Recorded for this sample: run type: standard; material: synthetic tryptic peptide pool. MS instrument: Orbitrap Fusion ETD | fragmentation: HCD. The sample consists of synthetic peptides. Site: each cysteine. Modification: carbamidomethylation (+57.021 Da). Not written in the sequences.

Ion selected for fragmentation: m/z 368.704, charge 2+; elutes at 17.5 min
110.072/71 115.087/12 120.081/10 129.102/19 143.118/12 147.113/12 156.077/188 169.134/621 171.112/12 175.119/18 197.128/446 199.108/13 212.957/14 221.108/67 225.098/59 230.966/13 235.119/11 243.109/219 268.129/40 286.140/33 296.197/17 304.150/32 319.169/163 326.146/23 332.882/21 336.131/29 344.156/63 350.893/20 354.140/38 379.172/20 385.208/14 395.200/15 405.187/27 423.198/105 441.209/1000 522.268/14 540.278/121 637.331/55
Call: VPVPTSH (confidence 0.99)
Mods: none
Formula: C33H53N9O10
Intensity explained: 91%
Cleavages seen: 6 of 6
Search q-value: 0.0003
Annotation: 156.077 = y1 | 243.109 = y2 | 344.156 = y3 | 441.209 = y4 | 221.108 = y4(2+) | 540.278 = y5 | 637.331 = y6 | 319.169 = y6(2+) | 197.128 = b2 | 296.197 = b3 | 225.098 = y2-H2O | 326.146 = y3-H2O | 423.198 = y4-H2O | 522.268 = y5-H2O | 169.134 = a2 | 171.112 = int. PT-CO | 199.108 = int. PT | 268.129 = int. PTS-H2O | 286.140 = int. PTS | 385.208 = int. VPTS | 110.072 = imm. H